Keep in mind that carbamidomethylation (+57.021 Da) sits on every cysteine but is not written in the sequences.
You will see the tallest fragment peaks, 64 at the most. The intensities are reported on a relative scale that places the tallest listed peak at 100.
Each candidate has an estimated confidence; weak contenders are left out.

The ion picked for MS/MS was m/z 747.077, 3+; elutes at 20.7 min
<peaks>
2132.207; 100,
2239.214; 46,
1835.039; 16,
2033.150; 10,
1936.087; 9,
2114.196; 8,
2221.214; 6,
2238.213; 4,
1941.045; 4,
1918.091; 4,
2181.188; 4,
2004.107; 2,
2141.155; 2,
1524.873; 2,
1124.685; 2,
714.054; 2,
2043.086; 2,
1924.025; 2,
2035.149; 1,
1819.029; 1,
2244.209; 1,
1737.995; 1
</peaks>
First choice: VPTP[Oxidation]NVSVVDLTCRLEKPAK
Estimated probability: 15%
Alternative assignments: VPTPNVSVVDLTCRLEKP[Oxidation]AK, 15%; VP[Oxidation]TPNVSVVDLTCRLEKPAK, 5%; none of these, 65%
The peaks do not settle the modification site.
Neutral mass: 2238.209 Da
Assigned peaks under the best match: 2239.214 (p) | 714.054 (y19+++) | 2043.086 (y18) | 1924.025 (y17-H2O)

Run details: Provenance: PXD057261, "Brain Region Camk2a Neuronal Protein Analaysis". This one is from Mus musculus. Digest: trypsin. MS instrument: timsTOF Pro.